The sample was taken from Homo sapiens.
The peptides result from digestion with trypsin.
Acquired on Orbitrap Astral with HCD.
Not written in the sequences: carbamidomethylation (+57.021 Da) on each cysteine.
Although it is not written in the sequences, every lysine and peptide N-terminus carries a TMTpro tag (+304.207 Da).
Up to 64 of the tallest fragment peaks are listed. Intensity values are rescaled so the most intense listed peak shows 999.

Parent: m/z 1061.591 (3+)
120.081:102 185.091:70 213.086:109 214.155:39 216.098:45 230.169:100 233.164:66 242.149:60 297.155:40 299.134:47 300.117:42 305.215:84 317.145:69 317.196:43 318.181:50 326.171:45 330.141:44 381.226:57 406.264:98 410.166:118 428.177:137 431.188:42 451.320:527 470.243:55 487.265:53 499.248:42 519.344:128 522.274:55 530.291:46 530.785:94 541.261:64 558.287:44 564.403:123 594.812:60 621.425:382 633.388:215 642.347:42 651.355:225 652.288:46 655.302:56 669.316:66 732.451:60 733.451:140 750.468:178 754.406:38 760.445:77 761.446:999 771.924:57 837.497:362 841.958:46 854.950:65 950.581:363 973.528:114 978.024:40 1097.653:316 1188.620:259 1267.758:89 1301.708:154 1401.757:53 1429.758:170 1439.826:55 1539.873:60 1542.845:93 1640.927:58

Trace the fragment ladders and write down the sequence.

For the precursor at m/z 1061.591 in charge state 3+, the neutral mass is 3181.751 Da.

y-ion ladder, read starting at the C-terminus, from H2O plus a proton (19.018):
y1 451.320: +432.302 = K(+304.21)
y2 564.403: +113.083 = L/I
y3 621.425: +57.022 = G
y4 750.468: +129.043 = E
y5 837.497: +87.029 = S
y6 950.581: +113.084 = L/I
y7 1097.653: +147.072 = F
y9 1267.758: +170.105 = maybe A + V, or G + L/I; order not shown
y? 1539.873: +272.115 = an unread stretch
y? 1640.927: +101.054 = T
Interval from the last y ion to the full peptide (MH+): 1541.83 = an unread stretch

With a proton (1.007) as the starting point, the b ladder from the N-terminus reads:
b1 406.264: +405.257 = T with the terminal +304.21
b2 519.344: +113.080 = L/I
b3 633.388: +114.044 = N
b4 761.446: +128.058 = Q
b6 973.528: +212.082 = maybe D + P; order not shown
b8 1188.620: +215.092 = maybe N + T, or Q + S; order not shown
b9 1301.708: +113.088 = L/I
b10 1429.758: +128.050 = Q
b11 1542.845: +113.087 = L/I

Together the steps give TLNQ[gap 212.082][gap 215.092]LQLT[gap 272.115][gap 170.105]FLSEGLK, with each open stretch written as its mass. Any L could be I.

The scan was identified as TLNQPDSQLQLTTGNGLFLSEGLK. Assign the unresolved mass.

212.082 = PD (calculated 212.080)
215.092 = SQ (calculated 215.091)
272.115 = TGN (calculated 272.112)
170.105 = GL (calculated 170.106)
Total: 3181.748 Da calculated, 3181.751 Da from the precursor.

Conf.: 0.99
Identified fragments: 761.45 b4, 451.32 y1, 621.43 y3, 950.58 y6, 837.50 y5, 1097.65 y7, 1188.62 b8, 633.39 b3, 750.47 y4, 1429.76 b10, 1301.71 b9, 733.45 y4-NH3, 428.18 QPDS internal, 519.34 b2, 564.40 y2, 973.53 b6, 213.09 PD internal, 120.08 imm(F), 406.26 b1, 1542.85 b11, 1267.76 y9, 305.22 cleaved tag, 185.09 PD-CO internal, 669.32 PDSQLQ internal, 541.26 PDSQL internal, 242.15 QL internal, 732.45 y4-H2O, 1539.87 y12, 1640.93 y13, 1401.76 a10, 318.18 GLF internal, 216.10 SQ internal, 330.14 TGNG internal, 300.12 PDS internal, 214.16 QL-CO internal